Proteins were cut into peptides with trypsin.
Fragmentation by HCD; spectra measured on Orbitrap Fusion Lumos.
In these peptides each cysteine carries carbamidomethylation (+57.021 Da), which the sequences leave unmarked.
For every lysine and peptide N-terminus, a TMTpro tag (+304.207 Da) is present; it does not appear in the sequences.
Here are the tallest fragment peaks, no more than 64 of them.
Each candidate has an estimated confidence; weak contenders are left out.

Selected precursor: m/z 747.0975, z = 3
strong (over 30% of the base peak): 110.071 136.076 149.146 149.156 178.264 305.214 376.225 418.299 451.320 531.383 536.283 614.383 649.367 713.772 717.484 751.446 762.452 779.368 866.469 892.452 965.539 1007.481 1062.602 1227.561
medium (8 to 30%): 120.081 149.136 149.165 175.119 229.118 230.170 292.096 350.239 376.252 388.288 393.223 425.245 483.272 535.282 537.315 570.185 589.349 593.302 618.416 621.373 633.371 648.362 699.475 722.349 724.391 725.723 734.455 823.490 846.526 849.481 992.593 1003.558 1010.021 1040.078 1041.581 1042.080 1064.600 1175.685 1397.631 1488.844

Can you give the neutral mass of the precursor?
It comes to 2238.271 Da, via (m/z − 1.00728) × 3.

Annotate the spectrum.
110.071 -> imm. H | 136.076 -> imm. Y | 305.214 -> whole tag | 376.225 -> y3(2+) | 418.299 -> b1 | 451.320 -> y1 | 483.272 -> y5(2+) | 531.383 -> b2 | 589.349 -> y7(2+) | 614.383 -> y2 | 618.416 -> b3 | 699.475 -> b4-18 | 717.484 -> b4 | 751.446 -> y3 | 846.526 -> b5 | 866.469 -> y4 | 965.539 -> y5 | 1062.602 -> b7 | 1064.600 -> y6 | 1175.685 -> b8 | 1488.844 -> b11

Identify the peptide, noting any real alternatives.
LISVETDIVVDHYK, high